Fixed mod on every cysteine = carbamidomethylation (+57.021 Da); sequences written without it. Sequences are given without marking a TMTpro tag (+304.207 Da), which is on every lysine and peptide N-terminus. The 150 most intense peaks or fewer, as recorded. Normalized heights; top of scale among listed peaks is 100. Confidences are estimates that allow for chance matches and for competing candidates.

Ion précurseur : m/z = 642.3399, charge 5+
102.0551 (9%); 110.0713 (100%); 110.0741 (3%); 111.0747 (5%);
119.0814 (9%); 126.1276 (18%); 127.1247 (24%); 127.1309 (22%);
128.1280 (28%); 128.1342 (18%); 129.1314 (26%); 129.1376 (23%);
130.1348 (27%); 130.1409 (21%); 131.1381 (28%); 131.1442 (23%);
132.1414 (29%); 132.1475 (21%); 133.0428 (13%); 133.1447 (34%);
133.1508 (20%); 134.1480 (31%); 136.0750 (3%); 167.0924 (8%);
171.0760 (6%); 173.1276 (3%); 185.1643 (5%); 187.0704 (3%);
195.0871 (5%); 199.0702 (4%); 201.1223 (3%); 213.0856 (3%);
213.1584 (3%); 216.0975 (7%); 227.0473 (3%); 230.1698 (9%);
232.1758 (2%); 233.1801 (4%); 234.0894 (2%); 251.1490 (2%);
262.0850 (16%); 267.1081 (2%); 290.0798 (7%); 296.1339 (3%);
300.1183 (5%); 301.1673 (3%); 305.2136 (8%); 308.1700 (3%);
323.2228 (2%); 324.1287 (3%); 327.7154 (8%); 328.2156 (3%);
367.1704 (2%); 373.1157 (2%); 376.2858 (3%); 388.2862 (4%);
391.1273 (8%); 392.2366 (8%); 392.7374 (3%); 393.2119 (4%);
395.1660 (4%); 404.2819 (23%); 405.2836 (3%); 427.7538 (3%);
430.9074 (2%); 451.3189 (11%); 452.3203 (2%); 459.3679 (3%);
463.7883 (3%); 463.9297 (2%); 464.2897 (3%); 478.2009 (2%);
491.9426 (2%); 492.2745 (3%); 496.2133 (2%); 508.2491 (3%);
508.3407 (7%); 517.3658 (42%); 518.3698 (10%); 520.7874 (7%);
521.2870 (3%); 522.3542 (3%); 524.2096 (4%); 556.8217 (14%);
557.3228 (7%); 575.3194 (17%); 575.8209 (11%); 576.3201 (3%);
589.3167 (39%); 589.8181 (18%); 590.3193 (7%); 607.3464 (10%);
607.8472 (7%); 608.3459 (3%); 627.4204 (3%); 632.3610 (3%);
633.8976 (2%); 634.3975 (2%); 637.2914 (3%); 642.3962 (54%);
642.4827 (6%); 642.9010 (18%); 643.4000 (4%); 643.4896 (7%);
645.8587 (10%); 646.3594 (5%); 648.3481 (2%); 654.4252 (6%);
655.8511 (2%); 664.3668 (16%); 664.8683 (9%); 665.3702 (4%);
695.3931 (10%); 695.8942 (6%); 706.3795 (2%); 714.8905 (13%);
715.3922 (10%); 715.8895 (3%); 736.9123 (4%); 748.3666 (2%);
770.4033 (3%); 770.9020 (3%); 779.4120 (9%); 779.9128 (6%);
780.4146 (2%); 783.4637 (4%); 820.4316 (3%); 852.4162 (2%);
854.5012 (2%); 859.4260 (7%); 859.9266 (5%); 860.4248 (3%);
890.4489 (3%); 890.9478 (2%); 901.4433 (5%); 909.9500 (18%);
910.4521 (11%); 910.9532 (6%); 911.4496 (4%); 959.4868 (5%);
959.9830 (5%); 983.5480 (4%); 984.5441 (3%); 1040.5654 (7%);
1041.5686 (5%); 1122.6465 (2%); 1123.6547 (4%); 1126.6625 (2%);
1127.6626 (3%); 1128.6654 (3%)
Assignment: VLHEAEGHIVTCETNTGEVYRGK (prob. 0.99)
Calculated monoisotopic mass: 3206.6639 Da | Share of listed intensity explained: 82% | Bonds covered: 19 of 22 | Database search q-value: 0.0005 | Species: Homo sapiens | Neutral mass: 3206.663 Da | Residues the ladder does not order: G17-E18, V19-R21
Marked peaks: {"451.3189": "y1", "508.3407": "y2", "463.7883": "y5 2+", "556.8217": "y7 2+", "607.3464": "y8 2+", "664.3668": "y9 2+", "714.8905": "y10 2+", "779.4120": "y11 2+", "859.4260": "y12 2+", "909.9500": "y13 2+", "959.4868": "y14 2+", "404.2819": "b1", "517.3658": "b2", "654.4252": "b3", "327.7154": "b3 2+", "783.4637": "b4", "392.2366": "b4 2+", "854.5012": "b5", "427.7538": "b5 2+", "983.5480": "b6", "492.2745": "b6 2+", "1040.5654": "b7", "520.7874": "b7 2+", "589.3167": "b8 2+", "393.2119": "b8 3+", "645.8587": "b9 2+", "430.9074": "b9 3+", "695.3931": "b10 2+", "463.9297": "b10 3+", "890.4489": "b13 2+", "655.8511": "y9-NH3 2+", "706.3795": "y10-NH3 2+", "770.4033": "y11-H2O 2+", "770.9020": "y11-NH3 2+", "901.4433": "y13-NH3 2+", "736.9123": "b11-H2O 2+", "376.2858": "a1", "167.0924": "internal GH-CO", "173.1276": "internal VT-CO", "185.1643": "internal IV-CO", "187.0704": "internal EG", "195.0871": "internal GH", "201.1223": "internal VT", "213.1584": "internal IV", "216.0975": "internal TN", "234.0894": "internal TC-CO", "251.1490": "internal LH", "262.0850": "internal TC", "267.1081": "internal HE", "290.0798": "internal CE", "308.1700": "internal GHI", "324.1287": "internal EGH", "373.1157": "internal TCE-H2O", "391.1273": "internal TCE", "395.1660": "internal AEGH", "102.0551": "immonium E", "110.0713": "immonium H", "133.0428": "immonium C(cam)", "136.0750": "immonium Y", "305.2136": "tag ion", "126.1276": "reporter", "127.1247": "reporter", "127.1309": "reporter", "128.1280": "reporter", "128.1342": "reporter", "129.1314": "reporter", "129.1376": "reporter", "130.1348": "reporter", "130.1409": "reporter", "131.1381": "reporter", "131.1442": "reporter", "132.1414": "reporter", "132.1475": "reporter", "133.1447": "reporter", "133.1508": "reporter", "134.1480": "reporter", "111.0747": "immonium H M+1", "328.2156": "b3 2+ M+1", "392.7374": "b4 2+ M+1", "405.2836": "b1 M+1", "452.3203": "y1 M+1", "464.2897": "y5 2+ M+1", "518.3698": "b2 M+1", "521.2870": "b7 2+ M+1", "557.3228": "y7 2+ M+1", "589.8181": "b8 2+ M+1", "590.3193": "b8 2+ M+2", "607.8472": "y8 2+ M+1", "608.3459": "y8 2+ M+2", "646.3594": "b9 2+ M+1", "664.8683": "y9 2+ M+1", "665.3702": "y9 2+ M+2", "695.8942": "b10 2+ M+1", "715.3922": "y10 2+ M+1", "715.8895": "y10 2+ M+2", "779.9128": "y11 2+ M+1", "780.4146": "y11 2+ M+2", "859.9266": "y12 2+ M+1", "860.4248": "y12 2+ M+2", "890.9478": "b13 2+ M+1", "910.4521": "y13 2+ M+1", "910.9532": "y13 2+ M+2", "911.4496": "y13 2+ M+3", "959.9830": "y14 2+ M+1", "984.5441": "b6 M+1", "1041.5686": "b7 M+1"}

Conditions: Sample from Homo sapiens. Sample details: run type: fraction series; extract: whole proteome (no phospho-enrichment); tmt channels: vehicle (DMSO) or ALK inhibitor (AL1), monoculture or coculture with fibroblasts, 4 replicates each; fraction: 11. The digestion used trypsin. MS2 spectra: HCD, acquired on Q Exactive.